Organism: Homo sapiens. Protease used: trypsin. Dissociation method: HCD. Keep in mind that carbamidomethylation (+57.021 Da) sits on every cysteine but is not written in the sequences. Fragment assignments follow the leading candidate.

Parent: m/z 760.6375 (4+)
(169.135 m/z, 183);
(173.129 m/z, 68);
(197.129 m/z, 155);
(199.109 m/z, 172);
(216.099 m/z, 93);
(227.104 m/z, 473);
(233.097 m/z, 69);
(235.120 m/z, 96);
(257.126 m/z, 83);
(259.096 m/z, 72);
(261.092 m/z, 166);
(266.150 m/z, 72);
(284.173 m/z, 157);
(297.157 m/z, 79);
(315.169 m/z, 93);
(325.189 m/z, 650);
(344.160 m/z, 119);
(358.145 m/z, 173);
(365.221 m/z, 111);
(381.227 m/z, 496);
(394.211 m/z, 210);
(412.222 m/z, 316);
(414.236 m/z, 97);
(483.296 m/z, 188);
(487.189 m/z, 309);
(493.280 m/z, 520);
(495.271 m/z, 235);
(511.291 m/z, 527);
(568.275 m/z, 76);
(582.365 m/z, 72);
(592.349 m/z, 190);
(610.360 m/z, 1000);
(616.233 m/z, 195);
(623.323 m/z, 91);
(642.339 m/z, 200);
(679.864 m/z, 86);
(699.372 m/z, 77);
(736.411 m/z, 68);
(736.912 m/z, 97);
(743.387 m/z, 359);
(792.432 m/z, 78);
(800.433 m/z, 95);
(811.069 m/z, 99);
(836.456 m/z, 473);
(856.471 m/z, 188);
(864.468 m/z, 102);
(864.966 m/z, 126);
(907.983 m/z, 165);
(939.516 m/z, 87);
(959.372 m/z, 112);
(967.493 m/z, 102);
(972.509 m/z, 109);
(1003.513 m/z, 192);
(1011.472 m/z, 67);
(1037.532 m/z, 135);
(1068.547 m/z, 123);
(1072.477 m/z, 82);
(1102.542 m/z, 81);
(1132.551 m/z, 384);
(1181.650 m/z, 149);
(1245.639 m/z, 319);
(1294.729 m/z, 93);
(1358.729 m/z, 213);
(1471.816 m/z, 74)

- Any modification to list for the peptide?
  Reportable modification: yes; oxidation on M20.

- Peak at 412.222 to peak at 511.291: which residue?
  The gap equals 99.069 and corresponds to valine (V), which has a residue mass of 99.068.

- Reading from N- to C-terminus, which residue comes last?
  K, that is, lysine.

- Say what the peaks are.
  - 284.173: y2
- 381.227: y3
- 495.271: y4
- 642.339: y5
- 743.387: y6
- 856.471: y7
- 1003.513: y8
- 1132.551: y9
- 1245.639: y10
- 623.323: y10²⁺
- 1358.729: y11
- 679.864: y11²⁺
- 1471.816: y12
- 736.411: y12²⁺
- 800.433: y13²⁺
- 864.468: y15²⁺
- 907.983: y16²⁺
- 972.509: y17²⁺
- 1102.542: y19²⁺
- 197.129: b2
- 325.189: b3
- 412.222: b4
- 511.291: b5
- 610.360: b6
- 836.456: b8
- 967.493: b9
- 939.516: y8-CH4SO
- 1068.547: y9-CH4SO
- 1294.729: y11-CH4SO
- 394.211: b4-H2O
- 493.280: b5-H2O
- 592.349: b6-H2O
- 169.135: a2
- 483.296: a5
- 582.365: a6
- 199.109: internal PE-CO
- 216.099: internal QS
- 227.104: internal PE
- 233.097: internal EM-CO
- 235.120: internal PH
- 257.126: internal GAQ
- 259.096: internal EE
- 261.092: internal EM
- 297.157: internal VQS-H2O
- 315.169: internal VQS
- 344.160: internal SGAQ
- 358.145: internal PEM
- 414.236: internal VQSV
- 487.189: internal PEME
- 616.233: internal PEMEE
- 736.912: y12²⁺ 13C
- 864.966: y15²⁺ 13C

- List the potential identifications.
  PVQSVVPEMEESGAQLLLEM[Oxidation]LTFNPHK
Conf.: near certain

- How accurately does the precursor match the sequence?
  The deviation from the calculated m/z of 760.6346 is +3.8 ppm.

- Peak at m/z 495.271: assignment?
  You are looking at y4 at m/z 495.271, which corresponds to the last 4 residues (NPHK), charge 1+.

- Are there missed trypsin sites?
  Zero.

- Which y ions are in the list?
  y2, y3, y4, y5, y6, y7, y8, y9, y10, y11, y12, y13, y15, y16, y17 and y19.